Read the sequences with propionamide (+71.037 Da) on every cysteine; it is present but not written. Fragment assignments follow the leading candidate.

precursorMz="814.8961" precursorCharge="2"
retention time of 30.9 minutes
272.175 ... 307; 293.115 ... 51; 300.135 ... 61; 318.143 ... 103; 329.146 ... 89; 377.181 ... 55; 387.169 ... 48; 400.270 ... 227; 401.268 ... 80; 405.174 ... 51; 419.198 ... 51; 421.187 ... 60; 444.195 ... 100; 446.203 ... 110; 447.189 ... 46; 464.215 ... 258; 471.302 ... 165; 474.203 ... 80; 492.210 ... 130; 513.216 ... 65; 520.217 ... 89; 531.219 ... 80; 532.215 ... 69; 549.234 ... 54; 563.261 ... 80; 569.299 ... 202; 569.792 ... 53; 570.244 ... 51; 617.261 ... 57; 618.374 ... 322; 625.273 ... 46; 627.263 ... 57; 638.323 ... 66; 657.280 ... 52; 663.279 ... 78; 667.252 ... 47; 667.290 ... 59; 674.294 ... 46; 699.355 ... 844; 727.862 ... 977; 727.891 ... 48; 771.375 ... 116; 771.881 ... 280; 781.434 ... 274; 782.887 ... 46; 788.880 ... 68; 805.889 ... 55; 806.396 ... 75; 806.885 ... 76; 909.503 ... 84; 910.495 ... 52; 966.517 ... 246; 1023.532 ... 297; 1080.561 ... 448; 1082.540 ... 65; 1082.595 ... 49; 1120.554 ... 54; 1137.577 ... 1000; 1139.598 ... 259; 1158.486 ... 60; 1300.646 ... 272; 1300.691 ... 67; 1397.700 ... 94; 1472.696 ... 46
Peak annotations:
y2 +PR	272.175
y3 +K	400.270
y4 +A	471.302
y5 +F	618.374
y6 +Y	781.434
y7 +Q	909.503
y8 +G	966.517
y9 +G	1023.532
y10 +G	1080.561
y11 +G	1137.577
y11++	569.299
y12 +Y	1300.646
y13 +P	1397.700
y13++	699.355
y14++ +G	727.862
y15++ +S	771.375
b4	329.146
b5 +Y	492.210
b6 +G	549.234
b8 +GG	663.279
b12	1158.486
y11-NH3	1120.554
b5-H2O	474.203
b6-H2O	531.219
a5	464.215
prec-H2O++	805.889
prec-NH3++	806.396
int GPY	318.143
Proposed peptide: SSGPYGGGGQYFAKPR
Certainty: 0.99
Alternative assignments: none found
Modifications: none; Theoretical neutral mass: 1627.7743 Da; Bond coverage: 14 of 15; Source protein: Heterogeneous nuclear ribonucleoprotein A1 (HNRNPA1, P09651); Taxon: Homo sapiens; Order not shown by the fragments: P15-R16

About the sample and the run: The sample under study is from Homo sapiens. Sample conditions: material: cerebral cortex; clinical group: Alzheimer disease; extract: sarkosyl-insoluble fraction. Cleaved with trypsin. Analysis was carried out on timsTOF Pro.